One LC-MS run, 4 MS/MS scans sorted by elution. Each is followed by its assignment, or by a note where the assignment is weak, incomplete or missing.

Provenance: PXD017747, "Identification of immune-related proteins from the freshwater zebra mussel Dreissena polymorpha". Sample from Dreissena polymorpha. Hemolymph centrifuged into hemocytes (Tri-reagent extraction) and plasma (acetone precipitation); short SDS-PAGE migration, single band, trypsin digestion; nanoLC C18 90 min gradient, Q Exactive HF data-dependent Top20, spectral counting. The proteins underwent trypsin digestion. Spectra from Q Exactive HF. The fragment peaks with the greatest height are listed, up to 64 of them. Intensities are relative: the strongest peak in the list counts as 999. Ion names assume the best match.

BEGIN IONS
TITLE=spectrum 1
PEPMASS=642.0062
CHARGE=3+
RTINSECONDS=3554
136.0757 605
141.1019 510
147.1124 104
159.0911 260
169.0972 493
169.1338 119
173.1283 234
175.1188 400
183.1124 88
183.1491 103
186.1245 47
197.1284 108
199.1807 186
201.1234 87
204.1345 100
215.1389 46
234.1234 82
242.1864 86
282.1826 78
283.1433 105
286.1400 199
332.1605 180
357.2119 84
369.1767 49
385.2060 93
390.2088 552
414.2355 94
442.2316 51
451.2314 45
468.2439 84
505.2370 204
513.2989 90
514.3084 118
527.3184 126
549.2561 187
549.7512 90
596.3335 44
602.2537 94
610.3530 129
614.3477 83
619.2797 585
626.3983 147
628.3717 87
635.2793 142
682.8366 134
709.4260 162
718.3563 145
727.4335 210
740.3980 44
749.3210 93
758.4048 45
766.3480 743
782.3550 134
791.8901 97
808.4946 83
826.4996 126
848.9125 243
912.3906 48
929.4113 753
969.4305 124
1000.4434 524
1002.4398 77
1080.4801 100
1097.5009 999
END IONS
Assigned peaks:
175.1188: y(1) +R
390.2088: y(3) +SQ
505.2370: y(4) +D
619.2797: y(5) +N
766.3480: y(6) +F
929.4113: y(7) +Y
1000.4434: y(8) +A
1097.5009: y(9) +P
549.2561: y(9)^2
242.1864: b(2) +IK
357.2119: b(3) +D
527.3184: b(5) +AV
727.4335: b(7) +VT
826.4996: b(8) +V
602.2537: y(5)-17
749.3210: y(6)-17
912.3906: y(7)-17
1080.4801: y(9)-17
709.4260: b(7)-18
808.4946: b(8)-18
141.1019: internal-PA-28
169.0972: internal-PA
169.1338: internal-VP-28
173.1283: internal-VT-28
183.1124: internal-VT-18
197.1284: internal-VP
201.1234: internal-VT
286.1400: internal-DAV
332.1605: internal-PAY
385.2060: internal-DAVV
414.2355: internal-KDAV
136.0757: immonium Y
Ranked matches:
1. IKDAVVTVPAYFNDSQR at M+1 (0.99)
Formula: C86H135N23O27; Precursor neutral mass: 1922.997 Da (M+1 peak)

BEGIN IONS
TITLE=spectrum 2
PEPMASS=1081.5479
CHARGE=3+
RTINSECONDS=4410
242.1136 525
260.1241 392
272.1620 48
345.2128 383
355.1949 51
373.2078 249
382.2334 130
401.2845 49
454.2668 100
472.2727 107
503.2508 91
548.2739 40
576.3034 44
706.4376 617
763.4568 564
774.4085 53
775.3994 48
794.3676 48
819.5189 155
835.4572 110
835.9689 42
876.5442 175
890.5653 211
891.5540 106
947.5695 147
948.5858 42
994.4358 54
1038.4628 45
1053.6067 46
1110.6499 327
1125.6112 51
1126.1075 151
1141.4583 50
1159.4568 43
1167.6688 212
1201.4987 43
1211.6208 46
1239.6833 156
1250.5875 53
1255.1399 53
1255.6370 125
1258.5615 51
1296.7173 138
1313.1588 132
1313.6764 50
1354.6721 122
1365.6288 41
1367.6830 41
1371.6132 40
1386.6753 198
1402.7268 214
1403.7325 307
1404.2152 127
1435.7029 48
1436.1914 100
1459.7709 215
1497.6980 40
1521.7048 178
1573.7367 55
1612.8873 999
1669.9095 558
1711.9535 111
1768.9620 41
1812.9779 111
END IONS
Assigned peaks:
401.2845: y(3) +ILR
763.4568: y(6) +PH[+57.0215]A
382.2334: y(6)^2
876.5442: y(7) +L
947.5695: y(8) +A
1110.6499: y(9) +Y
1167.6688: y(10) +G
1296.7173: y(11) +E
1459.7709: y(12) +Y
1669.9095: y(14) +PI
835.4572: y(14)^2
1768.9620: y(15) +V
1125.6112: y(20)^2
1211.6208: y(22)^2 +GD
1255.1399: y(23)^2 +S
1435.7029: y(26)^2 +VM[+15.9949]D
260.1241: b(3) +TTG
373.2078: b(4) +I
472.2727: b(5) +V
1573.7367: b(16)
1038.4628: b(20)^2
242.1136: b(3)-18
355.1949: b(4)-18
454.2668: b(5)-18
345.2128: a(4)
272.1620: internal-TGI
503.2508: internal-PIYE
1255.6370: y(23)^2 isotope
Ranked matches:
1. TTGIVM[+15.9949]DSGDGVSHTVPIYEGYALPH[+57.0215]AILR (0.70)
Precursor neutral mass: 3241.622 Da

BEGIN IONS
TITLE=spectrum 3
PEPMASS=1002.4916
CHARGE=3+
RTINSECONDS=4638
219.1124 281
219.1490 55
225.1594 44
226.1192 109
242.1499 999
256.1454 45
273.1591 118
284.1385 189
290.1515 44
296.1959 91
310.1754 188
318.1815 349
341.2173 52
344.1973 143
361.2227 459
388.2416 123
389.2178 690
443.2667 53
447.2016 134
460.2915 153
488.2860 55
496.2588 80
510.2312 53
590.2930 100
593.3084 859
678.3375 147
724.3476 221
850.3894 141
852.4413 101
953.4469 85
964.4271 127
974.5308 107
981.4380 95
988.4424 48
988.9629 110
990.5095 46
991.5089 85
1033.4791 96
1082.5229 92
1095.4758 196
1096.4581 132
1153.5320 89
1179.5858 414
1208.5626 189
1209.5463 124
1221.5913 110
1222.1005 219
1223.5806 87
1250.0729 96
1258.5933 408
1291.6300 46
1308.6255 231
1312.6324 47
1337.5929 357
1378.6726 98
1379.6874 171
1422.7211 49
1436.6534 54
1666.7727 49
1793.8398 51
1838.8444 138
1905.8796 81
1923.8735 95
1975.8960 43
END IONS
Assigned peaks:
310.1754: y(2) +YK
496.2588: y(3) +W
593.3084: y(4) +P
724.3476: y(5) +M
852.4413: y(6) +K
1082.5229: y(8) +TE
1179.5858: y(9) +P
590.2930: y(9)^2
1308.6255: y(10) +E
1838.8444: y(15)
1975.8960: y(16) +H
1153.5320: y(19)^2 +SGW
1258.5933: y(21)^2 +PI
242.1499: b(3) +AVA
389.2178: b(4) +F
488.2860: b(5) +V
1250.0729: y(21)-17^2
361.2227: a(4)
460.2915: a(5)
219.1124: internal-AF
256.1454: internal-PW-28
284.1385: internal-PW
318.1815: internal-VAF
344.1973: internal-FVP
447.2016: internal-PWY
678.3375: internal-PISGWH
Ranked matches:
1. AVAFVPISGWHGDNMIEPTEKMPWYK at M+2 (0.99)
Formula: C140H203N33O37S2; Precursor neutral mass: 3004.453 Da (M+2 peak)

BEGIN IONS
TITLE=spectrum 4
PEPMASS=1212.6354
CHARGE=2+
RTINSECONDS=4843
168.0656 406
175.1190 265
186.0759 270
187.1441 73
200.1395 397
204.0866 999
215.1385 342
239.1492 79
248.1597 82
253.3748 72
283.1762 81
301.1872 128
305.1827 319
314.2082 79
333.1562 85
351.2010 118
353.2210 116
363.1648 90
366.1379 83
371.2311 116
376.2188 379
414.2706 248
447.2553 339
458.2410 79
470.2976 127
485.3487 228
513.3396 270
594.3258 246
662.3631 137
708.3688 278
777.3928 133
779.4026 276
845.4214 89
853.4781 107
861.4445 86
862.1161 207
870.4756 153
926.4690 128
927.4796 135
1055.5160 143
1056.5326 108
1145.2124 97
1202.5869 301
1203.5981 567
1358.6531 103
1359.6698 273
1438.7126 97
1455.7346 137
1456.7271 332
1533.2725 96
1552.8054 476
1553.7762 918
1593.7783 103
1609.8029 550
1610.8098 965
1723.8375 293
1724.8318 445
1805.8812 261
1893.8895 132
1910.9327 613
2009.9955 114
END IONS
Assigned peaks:
248.1597: y(2) +TK
305.1827: y(3) +G
376.2188: y(4) +A
447.2553: y(5) +A
594.3258: y(6) +F
708.3688: y(7) +N
779.4026: y(8) +A
926.4690: y(9) +F
1055.5160: y(10) +E
1202.5869: y(11) +F
1455.7346: y(14) +PGV
1609.8029: y(16) +GP
1723.8375: y(17) +N
200.1395: b(2) +AK
301.1872: b(3) +T
414.2706: b(4) +I
513.3396: b(5) +V
870.4756: b(8) +WNG
1438.7126: y(14)-17
283.1762: b(3)-18
314.2082: internal-TIV
333.1562: internal-FAN
351.2010: internal-PPGV
927.4796: y(9) isotope
1203.5981: y(11) isotope
1456.7271: y(14) isotope
1610.8098: y(16) isotope
1724.8318: y(17) isotope
Ranked matches:
1. AKTIVWNGPPGVFEFANFAAGTK at M+2 (0.95)
Formula: C115H168N28O30; Species: Dreissena polymorpha; Precursor neutral mass: 2423.256 Da (M+2 peak)